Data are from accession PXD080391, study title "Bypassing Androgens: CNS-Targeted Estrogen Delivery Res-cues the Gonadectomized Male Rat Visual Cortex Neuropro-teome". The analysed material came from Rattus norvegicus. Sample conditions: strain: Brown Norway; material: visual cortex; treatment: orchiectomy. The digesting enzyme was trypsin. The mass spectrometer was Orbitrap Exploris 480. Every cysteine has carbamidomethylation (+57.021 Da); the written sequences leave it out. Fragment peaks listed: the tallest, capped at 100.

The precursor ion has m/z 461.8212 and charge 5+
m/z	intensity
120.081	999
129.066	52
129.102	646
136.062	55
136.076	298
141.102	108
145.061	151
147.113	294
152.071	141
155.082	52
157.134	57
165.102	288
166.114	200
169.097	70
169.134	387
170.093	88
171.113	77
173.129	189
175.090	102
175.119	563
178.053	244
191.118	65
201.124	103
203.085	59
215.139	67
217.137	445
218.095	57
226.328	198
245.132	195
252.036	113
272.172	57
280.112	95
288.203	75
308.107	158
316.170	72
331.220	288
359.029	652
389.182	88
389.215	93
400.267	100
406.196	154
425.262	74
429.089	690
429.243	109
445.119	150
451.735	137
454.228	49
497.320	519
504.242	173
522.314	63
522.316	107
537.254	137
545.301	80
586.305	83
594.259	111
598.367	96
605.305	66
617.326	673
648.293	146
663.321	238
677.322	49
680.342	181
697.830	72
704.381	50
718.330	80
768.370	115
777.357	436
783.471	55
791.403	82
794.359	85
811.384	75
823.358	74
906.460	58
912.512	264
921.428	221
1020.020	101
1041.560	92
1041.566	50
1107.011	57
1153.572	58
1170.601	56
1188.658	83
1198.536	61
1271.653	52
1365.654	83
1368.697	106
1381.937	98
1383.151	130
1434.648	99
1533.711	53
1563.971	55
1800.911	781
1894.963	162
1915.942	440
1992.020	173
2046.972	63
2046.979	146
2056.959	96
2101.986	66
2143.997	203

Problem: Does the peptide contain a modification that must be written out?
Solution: None.

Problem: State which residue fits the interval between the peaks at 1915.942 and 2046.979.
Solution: Measured gap 131.037 versus residue mass 131.040: a match to methionine (M).

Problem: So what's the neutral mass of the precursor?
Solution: The neutral mass is 2304.070 Da, from (m/z − 1.00728) × 5.

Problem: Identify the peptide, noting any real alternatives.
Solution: GSNMDFREPTEEERAQRPR [99%]

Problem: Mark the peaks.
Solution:
* 120.08 = F immonium
* 1800.91 = y14
* 175.12 = y1
* 1915.94 = y15
* 912.51 = y7
* 2144.00 = y17-17
* 145.06 = b2
* 2046.98 = y16
* 1368.70 = y11
* 1041.56 = y8
* 1153.57 = y9-17
* 272.17 = y2
* 1170.60 = y9
* 783.47 = y6
* 1271.65 = y10

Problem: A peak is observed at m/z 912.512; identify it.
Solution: That's y7 at m/z 912.512, in other words the last 7 residues (ERAQRPR), charge 1+.

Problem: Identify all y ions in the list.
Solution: y1, y2, y6, y7, y8, y9, y10, y11, y14, y15 and y16.

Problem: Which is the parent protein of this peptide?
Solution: Eukaryotic translation initiation factor 4H (Eif4h, Q5XI72), residues 192 to 210.